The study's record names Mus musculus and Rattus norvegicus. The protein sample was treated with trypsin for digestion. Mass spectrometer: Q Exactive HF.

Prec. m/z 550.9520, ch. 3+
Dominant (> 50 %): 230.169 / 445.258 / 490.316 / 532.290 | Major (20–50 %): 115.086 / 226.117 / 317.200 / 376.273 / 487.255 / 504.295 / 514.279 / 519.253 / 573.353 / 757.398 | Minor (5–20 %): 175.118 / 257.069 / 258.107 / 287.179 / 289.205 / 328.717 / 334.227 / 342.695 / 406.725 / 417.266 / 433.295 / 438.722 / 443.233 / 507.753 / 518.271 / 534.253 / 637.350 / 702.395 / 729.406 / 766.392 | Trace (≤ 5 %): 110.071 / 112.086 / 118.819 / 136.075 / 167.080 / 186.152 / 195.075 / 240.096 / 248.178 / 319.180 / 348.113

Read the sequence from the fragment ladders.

The precursor appears at m/z 550.9520 with charge 3+; its neutral mass is 1649.834 Da.

y ions in order from the C-terminus, measured from water plus a proton (19.018):
y1 376.273: +357.255 = K(+229.16)
y2 433.295: +57.022 = G
y3 490.316: +57.021 = G
y4 637.350: +147.034 = M(+15.99)
y5 766.392: +129.042 = E
Last y ion to MH+: 884.45 = unidentified residues

b series from the N-terminal end, starting value H+ (1.007):
b1 317.200: +316.193 = S with the terminal +229.16
b2 445.258: +128.058 = Q
b3 532.290: +87.032 = S
b5 757.398: +225.108 = a gap consistent with P + Q

The complement of y 766.392 lies 128.06 from b 757.398: Q

The steps fix (tmt)-SQS[gap 225.108]QEM(ox)GGK(tmt), where a mass stands for residues that they leave open.

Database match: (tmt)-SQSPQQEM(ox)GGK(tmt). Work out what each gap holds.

Gap 225.108 -> PQ (225.111)
Total: 1649.845 Da calculated, 1649.834 Da from the precursor.

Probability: 99%
What each peak is:
* 376.273 = y_1
* 433.295 = y_2
* 490.316 = y_3
* 637.350 = y_4
* 319.180 = y_4^2+
* 766.392 = y_5
* 317.200 = b_1
* 445.258 = b_2
* 532.290 = b_3
* 757.398 = b_5
* 573.353 = y_4-CH4SO
* 287.179 = y_4-CH4SO^2+
* 702.395 = y_5-CH4SO
* 438.722 = y_6-H2O^2+
* 514.279 = b_3-H2O
* 289.205 = a_1
* 417.266 = a_2
* 504.295 = a_3
* 729.406 = a_5
* 226.117 = internal-PQ
* 240.096 = internal-QE-H2O
* 258.107 = internal-QE
* 230.169 = cleaved tag